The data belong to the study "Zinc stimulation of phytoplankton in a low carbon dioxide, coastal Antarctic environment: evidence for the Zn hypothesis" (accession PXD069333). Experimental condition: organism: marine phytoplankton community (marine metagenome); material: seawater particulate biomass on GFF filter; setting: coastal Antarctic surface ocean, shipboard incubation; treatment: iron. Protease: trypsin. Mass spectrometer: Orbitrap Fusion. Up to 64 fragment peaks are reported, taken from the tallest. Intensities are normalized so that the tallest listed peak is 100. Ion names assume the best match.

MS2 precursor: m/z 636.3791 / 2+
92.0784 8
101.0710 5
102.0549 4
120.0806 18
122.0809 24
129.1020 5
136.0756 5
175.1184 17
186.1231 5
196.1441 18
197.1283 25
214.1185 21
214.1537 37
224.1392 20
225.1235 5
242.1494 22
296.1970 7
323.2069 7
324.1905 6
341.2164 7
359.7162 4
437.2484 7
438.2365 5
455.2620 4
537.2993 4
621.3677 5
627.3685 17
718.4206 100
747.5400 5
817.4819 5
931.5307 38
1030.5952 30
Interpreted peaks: 175.1184 is y1, 621.3677 is y5, 718.4206 is y6, 359.7162 is y6 2+, 817.4819 is y7, 931.5307 is y8, 1030.5952 is y9, 242.1494 is b2, 341.2164 is b3, 455.2620 is b4, 224.1392 is b2-H2O, 225.1235 is b2-NH3, 323.2069 is b3-H2O, 324.1905 is b3-NH3, 437.2484 is b4-H2O, 438.2365 is b4-NH3, 537.2993 is b5-NH3, 101.0710 is a1, 214.1537 is a2, 627.3685 is p-H2O 2+, 186.1231 is int. VN-CO, 197.1283 is int. VP, 214.1185 is int. VN, 120.0806 is imm. F
Assignment: QLVNVPSFLVR (99%)
Molecular formula: C59H98N16O15 | Monoisotopic mass: 1270.7398 Da | Mass error: +3.1 ppm | Cleavages seen: 6 of 10 | Neutral mass: 1270.744 Da | Residues whose order the peaks leave open: Q1-L2, S7-V10